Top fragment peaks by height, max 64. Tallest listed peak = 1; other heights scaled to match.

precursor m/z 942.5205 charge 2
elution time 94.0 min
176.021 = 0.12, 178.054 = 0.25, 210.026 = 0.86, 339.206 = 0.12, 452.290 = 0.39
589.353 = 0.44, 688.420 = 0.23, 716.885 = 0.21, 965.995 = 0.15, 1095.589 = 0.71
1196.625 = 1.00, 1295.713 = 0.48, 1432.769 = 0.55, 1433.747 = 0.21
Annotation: y11 = 1095.59; y12 +T = 1196.63; y13 +V = 1295.71; y14 +H = 1432.77; y14^2 = 716.89; b4 = 339.21; b5 +I = 452.29; b6 +H = 589.35; b7 +V = 688.42
Best match: VPAAIHVTPEALEGGPIGR
Confidence in the match: 90%
Modified residues: none; Error: -0.0 ppm; Matched intensity: 72%; Order not shown by the fragments: V1-A4, P9-R19

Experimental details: The enzyme used for digestion was trypsin. Analysis was carried out on Q Exactive.